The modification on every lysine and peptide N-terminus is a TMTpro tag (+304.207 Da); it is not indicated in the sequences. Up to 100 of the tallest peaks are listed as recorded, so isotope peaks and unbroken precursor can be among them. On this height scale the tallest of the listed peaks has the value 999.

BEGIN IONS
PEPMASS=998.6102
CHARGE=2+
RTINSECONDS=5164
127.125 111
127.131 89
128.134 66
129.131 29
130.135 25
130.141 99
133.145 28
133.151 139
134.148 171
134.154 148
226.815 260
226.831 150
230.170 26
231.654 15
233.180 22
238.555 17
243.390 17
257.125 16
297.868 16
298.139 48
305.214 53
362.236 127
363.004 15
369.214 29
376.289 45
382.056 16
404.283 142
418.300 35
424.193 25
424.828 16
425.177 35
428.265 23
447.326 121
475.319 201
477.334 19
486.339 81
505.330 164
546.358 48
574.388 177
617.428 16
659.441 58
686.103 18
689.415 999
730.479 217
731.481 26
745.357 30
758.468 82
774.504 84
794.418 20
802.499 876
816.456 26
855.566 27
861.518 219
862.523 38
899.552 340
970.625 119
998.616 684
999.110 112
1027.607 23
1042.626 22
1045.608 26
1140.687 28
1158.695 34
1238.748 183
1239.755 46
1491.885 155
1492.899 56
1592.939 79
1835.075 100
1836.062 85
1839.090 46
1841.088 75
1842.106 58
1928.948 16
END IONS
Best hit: VTPGVPVLIGGTDVVLR
ID confidence: 90%
Calculated mass: 1995.2053 Da
Mass error: +0.3 ppm
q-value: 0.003
Measured neutral mass: 1995.206 Da
Fragment ions: [(486.339, "y4"), (816.456, "y8"), (1042.626, "y10 +LI"), (1238.748, "y12 +PV"), (1491.885, "y15 +PGV"), (1592.939, "y16 +T"), (404.283, "b1 +V"), (505.330, "b2 +T"), (758.468, "b5 +PGV"), (376.289, "a1"), (477.334, "a2"), (574.388, "a3"), (730.479, "a5"), (305.214, "cleaved tag"), (127.125, "tag reporter"), (127.131, "tag reporter"), (128.134, "tag reporter"), (129.131, "tag reporter"), (130.135, "tag reporter"), (130.141, "tag reporter"), (133.145, "tag reporter"), (133.151, "tag reporter"), (134.148, "tag reporter"), (134.154, "tag reporter"), (731.481, "a5 iso1"), (1239.755, "y12 iso1"), (1492.899, "y15 iso1")]

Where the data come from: Protease: trypsin. The instrument used was Orbitrap Fusion Lumos.